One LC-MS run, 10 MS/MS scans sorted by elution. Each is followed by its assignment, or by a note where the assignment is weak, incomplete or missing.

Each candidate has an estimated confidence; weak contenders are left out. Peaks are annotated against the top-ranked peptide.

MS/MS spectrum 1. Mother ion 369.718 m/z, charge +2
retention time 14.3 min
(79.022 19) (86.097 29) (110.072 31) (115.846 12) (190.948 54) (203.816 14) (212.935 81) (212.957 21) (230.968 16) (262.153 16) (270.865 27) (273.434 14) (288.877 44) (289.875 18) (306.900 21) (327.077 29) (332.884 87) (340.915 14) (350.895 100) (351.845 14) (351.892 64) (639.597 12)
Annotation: none made
Proposed peptide: none found
Neutral mass: 737.421 Da

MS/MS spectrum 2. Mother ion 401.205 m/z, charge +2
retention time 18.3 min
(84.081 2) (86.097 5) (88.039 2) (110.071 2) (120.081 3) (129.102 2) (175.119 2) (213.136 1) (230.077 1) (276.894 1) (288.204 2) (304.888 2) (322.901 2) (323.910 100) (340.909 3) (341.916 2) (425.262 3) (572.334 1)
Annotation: none made
Proposed peptide: no confident match
Neutral mass: 800.395 Da

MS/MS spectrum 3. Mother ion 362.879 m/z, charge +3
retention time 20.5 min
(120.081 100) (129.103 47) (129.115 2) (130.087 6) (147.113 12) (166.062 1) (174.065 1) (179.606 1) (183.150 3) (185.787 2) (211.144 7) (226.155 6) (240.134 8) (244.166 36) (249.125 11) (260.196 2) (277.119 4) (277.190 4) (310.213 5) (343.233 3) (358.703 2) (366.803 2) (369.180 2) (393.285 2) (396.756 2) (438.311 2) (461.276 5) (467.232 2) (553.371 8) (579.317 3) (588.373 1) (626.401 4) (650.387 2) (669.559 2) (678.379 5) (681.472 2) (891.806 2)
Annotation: 120.081 -> imm. F; 129.103 -> y1-18; 130.087 -> y1-17; 147.113 -> y1; 183.150 -> internal-PL-28; 211.144 -> internal-PL; 226.155 -> y2-18; 244.166 -> y2; 249.125 -> a2; 277.119 -> b2; 277.190 -> y5^2+; 310.213 -> internal-PLV; 343.233 -> y3; 396.756 -> y7-18^2+; 438.311 -> y4-18; 461.276 -> y8-18^2+; 553.371 -> y5; 681.472 -> y6
Proposed peptide: FEEKPLVPK
Match confidence: 0.95
Competing matches: nothing close
Molecular formula: C52H83N11O14; Monoisotopic mass: 1085.6121 Da; Bond coverage: 6 of 8; Neutral mass: 1085.615 Da

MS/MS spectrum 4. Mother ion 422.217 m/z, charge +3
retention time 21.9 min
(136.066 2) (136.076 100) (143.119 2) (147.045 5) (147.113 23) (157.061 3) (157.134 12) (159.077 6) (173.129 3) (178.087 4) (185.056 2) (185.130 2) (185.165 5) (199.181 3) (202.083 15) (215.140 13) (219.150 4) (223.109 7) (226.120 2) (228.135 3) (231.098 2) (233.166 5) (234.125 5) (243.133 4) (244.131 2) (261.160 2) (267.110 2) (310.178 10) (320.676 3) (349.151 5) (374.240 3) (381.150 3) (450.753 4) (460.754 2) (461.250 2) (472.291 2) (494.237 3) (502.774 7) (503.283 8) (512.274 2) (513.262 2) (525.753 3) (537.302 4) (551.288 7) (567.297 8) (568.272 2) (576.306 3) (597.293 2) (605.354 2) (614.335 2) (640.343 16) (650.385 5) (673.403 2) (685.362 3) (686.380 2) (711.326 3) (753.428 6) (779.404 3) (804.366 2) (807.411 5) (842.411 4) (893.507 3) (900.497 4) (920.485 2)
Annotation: 136.076 -> imm. Y; 147.113 -> y1; 202.083 -> internal-SN; 223.109 -> a2; 228.135 -> internal-NI; 233.166 -> internal-FI-28; 261.160 -> internal-FI; 267.110 -> internal-HE; 320.676 -> y5^2+; 349.151 -> internal-SNF; 374.240 -> y3; 381.150 -> internal-HEN; 450.753 -> y7^2+; 494.237 -> internal-IHEN; 503.283 -> y4; 551.288 -> y9^2+; 640.343 -> y5; 753.428 -> y6; 900.497 -> y7
Proposed peptide: YSNFIHENIK
Match confidence: 0.99
Competing matches: nothing close
Molecular formula: C58H85N15O17; Monoisotopic mass: 1263.6248 Da; Bond coverage: 7 of 9; Neutral mass: 1263.629 Da

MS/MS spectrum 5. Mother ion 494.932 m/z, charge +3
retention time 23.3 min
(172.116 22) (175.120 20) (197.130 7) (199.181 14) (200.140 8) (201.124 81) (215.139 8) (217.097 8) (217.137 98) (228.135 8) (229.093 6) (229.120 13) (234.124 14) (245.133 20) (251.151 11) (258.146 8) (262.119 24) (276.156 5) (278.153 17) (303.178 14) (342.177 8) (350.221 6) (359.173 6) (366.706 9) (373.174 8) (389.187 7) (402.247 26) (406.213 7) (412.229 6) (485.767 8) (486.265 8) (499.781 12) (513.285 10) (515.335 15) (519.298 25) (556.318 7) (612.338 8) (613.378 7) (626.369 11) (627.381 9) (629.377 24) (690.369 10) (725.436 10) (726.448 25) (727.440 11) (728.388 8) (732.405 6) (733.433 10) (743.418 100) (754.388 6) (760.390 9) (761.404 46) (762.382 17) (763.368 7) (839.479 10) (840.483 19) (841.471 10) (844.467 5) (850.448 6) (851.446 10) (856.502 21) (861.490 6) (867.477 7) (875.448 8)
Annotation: 278.153 -> y2; 389.187 -> y3-17; 406.213 -> y3; 499.781 -> y8^2+; 519.298 -> y4; 556.318 -> y9^2+; 612.338 -> y10-17^2+; 733.433 -> y6; 844.467 -> y7-17; 861.490 -> y7
Proposed peptide: NQELHQTIIQMK
Match confidence: 0.90
Competing matches: nothing close
Molecular formula: C63H107N19O20S; Monoisotopic mass: 1481.7660 Da; Bond coverage: 7 of 11; Neutral mass: 1481.774 Da

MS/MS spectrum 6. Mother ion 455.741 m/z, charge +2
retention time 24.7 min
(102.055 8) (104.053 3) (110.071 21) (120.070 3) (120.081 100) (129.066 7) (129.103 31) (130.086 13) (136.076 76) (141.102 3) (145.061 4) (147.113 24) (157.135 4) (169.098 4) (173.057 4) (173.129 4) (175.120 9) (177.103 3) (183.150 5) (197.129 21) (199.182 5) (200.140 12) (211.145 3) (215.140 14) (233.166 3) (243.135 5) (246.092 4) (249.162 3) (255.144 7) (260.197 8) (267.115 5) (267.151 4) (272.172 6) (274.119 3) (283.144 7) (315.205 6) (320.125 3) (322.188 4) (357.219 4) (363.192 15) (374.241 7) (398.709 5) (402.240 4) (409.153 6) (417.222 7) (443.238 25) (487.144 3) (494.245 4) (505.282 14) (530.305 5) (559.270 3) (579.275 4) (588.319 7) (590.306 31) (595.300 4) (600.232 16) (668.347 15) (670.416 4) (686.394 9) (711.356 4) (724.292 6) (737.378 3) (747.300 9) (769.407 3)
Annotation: 102.055 -> a1; 104.053 -> imm. M; 129.103 -> y1-18; 130.086 -> y1-17; 136.076 -> imm. Y; 147.113 -> y1; 215.140 -> a2; 243.135 -> b2; 260.197 -> y2; 357.219 -> y3-17; 374.241 -> y3; 409.153 -> internal-YMN; 505.282 -> y4; 668.347 -> y5
Proposed peptide: EIYMNIK
Match confidence: 0.85
Competing matches: nothing close
Molecular formula: C41H67N9O12S; Monoisotopic mass: 909.4630 Da; Bond coverage: 5 of 6; Neutral mass: 909.467 Da
Likely co-fragmented peptide: DGFFGNPR, 2+, precursor 455.22. Ions: 173.057 -> b2; 175.120 -> y1; 272.172 -> y2; 320.125 -> b3; 443.238 -> y4; 590.306 -> y5; 737.378 -> y6

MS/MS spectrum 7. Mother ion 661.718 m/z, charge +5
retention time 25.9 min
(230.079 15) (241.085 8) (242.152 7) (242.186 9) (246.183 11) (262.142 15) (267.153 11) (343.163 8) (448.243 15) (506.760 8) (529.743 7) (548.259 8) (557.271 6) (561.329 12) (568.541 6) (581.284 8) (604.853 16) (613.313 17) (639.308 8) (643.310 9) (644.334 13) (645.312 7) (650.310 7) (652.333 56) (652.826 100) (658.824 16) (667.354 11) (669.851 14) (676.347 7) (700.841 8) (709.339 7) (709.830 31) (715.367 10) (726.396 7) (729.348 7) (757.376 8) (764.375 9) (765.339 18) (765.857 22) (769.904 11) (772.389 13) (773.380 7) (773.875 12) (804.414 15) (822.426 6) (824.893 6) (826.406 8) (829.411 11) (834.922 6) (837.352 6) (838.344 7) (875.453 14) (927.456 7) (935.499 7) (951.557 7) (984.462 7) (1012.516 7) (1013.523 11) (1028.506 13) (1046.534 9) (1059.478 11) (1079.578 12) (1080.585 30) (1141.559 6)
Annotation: 230.079 -> b2; 262.142 -> y2; 343.163 -> b3; 448.243 -> y4; 506.760 -> y9^2+; 561.329 -> y5; 650.310 -> b11-17^2+; 652.826 -> y11^2+; 658.824 -> b11^2+; 676.347 -> y6; 700.841 -> y12-18^2+; 709.339 -> b6; 709.830 -> y12^2+; 715.367 -> b12^2+; 765.339 -> y13-17^2+; 772.389 -> b13^2+; 773.875 -> y13^2+; 804.414 -> y7; 822.426 -> b7; 829.411 -> b14^2+; 875.453 -> y8; 935.499 -> b8; 1012.516 -> y9; 1059.478 -> y18^2+; 1141.559 -> y10
Proposed peptide: NDIQTHIIHDELNNTQNYEHAQDISVDK
Match confidence: 0.99
Competing matches: nothing close
Molecular formula: C139H214N42O52; Monoisotopic mass: 3303.5392 Da; Bond coverage: 21 of 27; Neutral mass: 3303.554 Da

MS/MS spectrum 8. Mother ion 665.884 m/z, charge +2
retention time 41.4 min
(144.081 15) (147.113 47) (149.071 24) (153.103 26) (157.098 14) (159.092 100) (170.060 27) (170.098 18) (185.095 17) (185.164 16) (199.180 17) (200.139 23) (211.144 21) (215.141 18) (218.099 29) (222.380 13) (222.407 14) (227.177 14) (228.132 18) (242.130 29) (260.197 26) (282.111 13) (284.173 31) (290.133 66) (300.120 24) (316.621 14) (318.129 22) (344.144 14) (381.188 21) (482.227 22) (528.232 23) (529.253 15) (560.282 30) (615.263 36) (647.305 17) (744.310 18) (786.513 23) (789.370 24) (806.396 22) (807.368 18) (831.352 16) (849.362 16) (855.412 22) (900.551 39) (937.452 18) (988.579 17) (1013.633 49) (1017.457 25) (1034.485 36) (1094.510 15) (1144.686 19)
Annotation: 147.113 -> y1; 159.092 -> imm. W; 260.197 -> y2; 290.133 -> a2; 300.120 -> b2-18; 318.129 -> b2; 528.232 -> b4-17; 615.263 -> b5-17; 786.513 -> y7; 900.551 -> y8; 1013.633 -> y9; 1144.686 -> y10
Proposed peptide: WMINSLNVILK
Match confidence: 0.99
Competing matches: nothing close
Molecular formula: C62H103N15O15S; Monoisotopic mass: 1329.7479 Da; Bond coverage: 6 of 10; Neutral mass: 1329.753 Da

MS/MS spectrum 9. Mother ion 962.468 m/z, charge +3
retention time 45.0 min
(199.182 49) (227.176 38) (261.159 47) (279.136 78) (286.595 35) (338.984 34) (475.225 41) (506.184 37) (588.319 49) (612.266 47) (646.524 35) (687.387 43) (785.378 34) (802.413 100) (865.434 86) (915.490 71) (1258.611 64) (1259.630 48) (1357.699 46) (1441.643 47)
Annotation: 199.182 -> internal-LL-28; 227.176 -> internal-LL; 261.159 -> internal-LF; 475.225 -> y4; 588.319 -> y5; 687.387 -> y6; 785.378 -> y7-17; 802.413 -> y7; 865.434 -> b7; 915.490 -> y8; 1258.611 -> y11; 1357.699 -> y12; 1441.643 -> b12
Proposed peptide: IHNC[+57.0215]NLLFNEDASVDDLIDVIEGNR
Match confidence: 0.90
Competing matches: nothing close
Molecular formula: C122H193N35O44S; Monoisotopic mass: 2884.3661 Da; Bond coverage: 9 of 24; Neutral mass: 2884.382 Da

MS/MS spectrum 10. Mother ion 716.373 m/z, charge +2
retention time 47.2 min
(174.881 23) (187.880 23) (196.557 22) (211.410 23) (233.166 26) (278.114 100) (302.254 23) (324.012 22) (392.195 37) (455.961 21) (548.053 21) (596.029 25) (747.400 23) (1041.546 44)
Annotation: 278.114 -> b2; 392.195 -> y3; 747.400 -> y6; 1041.546 -> y8
Proposed peptide: YNLFFEILNMK
Match confidence: 0.85
Competing matches: nothing close
Molecular formula: C69H102N14O17S; Monoisotopic mass: 1430.7268 Da; Bond coverage: 4 of 10; Neutral mass: 1430.731 Da

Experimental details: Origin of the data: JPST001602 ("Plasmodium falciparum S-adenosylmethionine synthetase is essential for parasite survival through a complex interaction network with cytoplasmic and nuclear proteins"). Conditions of this sample: organism: Plasmodium falciparum; strain: NF54; extract: streptavidin pull-down of biotinylated proteins; method: nanoLC-MS/MS Orbitrap Exploris 480 DDA positive mode. Proteolytic enzyme: trypsin. Precursor fragmentation: HCD.